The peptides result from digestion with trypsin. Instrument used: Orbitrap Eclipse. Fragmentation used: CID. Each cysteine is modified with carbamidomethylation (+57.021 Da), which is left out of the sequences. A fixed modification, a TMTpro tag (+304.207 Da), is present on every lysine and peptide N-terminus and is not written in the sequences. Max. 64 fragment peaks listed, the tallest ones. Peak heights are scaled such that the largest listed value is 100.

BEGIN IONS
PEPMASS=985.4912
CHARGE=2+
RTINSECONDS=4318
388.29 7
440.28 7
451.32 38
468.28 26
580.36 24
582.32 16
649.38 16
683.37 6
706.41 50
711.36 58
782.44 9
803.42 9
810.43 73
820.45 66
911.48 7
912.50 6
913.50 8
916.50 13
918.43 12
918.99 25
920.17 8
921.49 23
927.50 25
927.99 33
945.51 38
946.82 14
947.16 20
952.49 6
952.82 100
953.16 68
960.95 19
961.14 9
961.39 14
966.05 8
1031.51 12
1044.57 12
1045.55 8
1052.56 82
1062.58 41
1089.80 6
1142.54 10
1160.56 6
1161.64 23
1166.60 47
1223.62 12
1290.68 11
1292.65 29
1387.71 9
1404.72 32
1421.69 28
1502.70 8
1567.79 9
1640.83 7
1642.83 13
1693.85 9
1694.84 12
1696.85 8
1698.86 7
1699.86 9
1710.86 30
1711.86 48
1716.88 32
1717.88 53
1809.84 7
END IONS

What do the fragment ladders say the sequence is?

Converting the precursor at m/z 985.4912 (2+) to neutral mass gives 1968.968 Da.

y ladder from the C-terminus, baseline water + proton = 19.018:
y1 451.32: +432.30 = K(+304.21)
y2 580.36: +129.04 = E
y ion 918.43: +338.07 = unidentified residues
y ion 1031.51: +113.08 = L/I
y ion 1160.56: +129.05 = E
y ion 1502.70: +342.14 = unidentified residues
Last y ion to MH+: 467.28 = Y with the terminal +304.21

Series: b; read from: N-terminus; start: a proton (1.007):
b1 468.28: +467.27 = Y with the terminal +304.21
b2 582.32: +114.04 = N
b3 711.36: +129.04 = E
b4 810.43: +99.07 = V
b6 1052.56: +242.13 = a gap (could be E + L/I, in either order)
b7 1166.60: +114.04 = N
b8 1223.62: +57.02 = G
Whole peptide (MH+, less water) minus the last b ion: 728.34 = unidentified residues

Given the precursor mass, the b ion at 1223.62 and the y ion at 580.36 break bonds that are 167.00 apart: S(+79.97)

The peptide YNEVEINGS(+79.97)EK is the match, with a theoretical mass of 1968.969 Da. Caveat: nothing in these steps tells L from I.

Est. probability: 99%
Ions assigned:
  1052.56 b6+
  810.43 b4+
  820.45 y5-H3PO4+
  711.36 b3+
  706.41 y4-H3PO4+
  1166.60 b7+
  1062.58 y7-H3PO4+
  451.32 y1+
  1404.72 y10-H3PO4+
  1292.65 b9-H3PO4+
  1421.69 b10-H3PO4+
  468.28 b1+
  580.36 y2+
  1161.64 y8-H3PO4+
  649.38 y3-H3PO4+
  582.32 b2+
  918.43 y5+
  1223.62 b8+
  1031.51 y6+
  1290.68 y9-H3PO4+
  1142.54 y7-H2O+
  782.44 a4+
  1502.70 y10+
  440.28 a1+
  683.37 a3+
  1160.56 y7+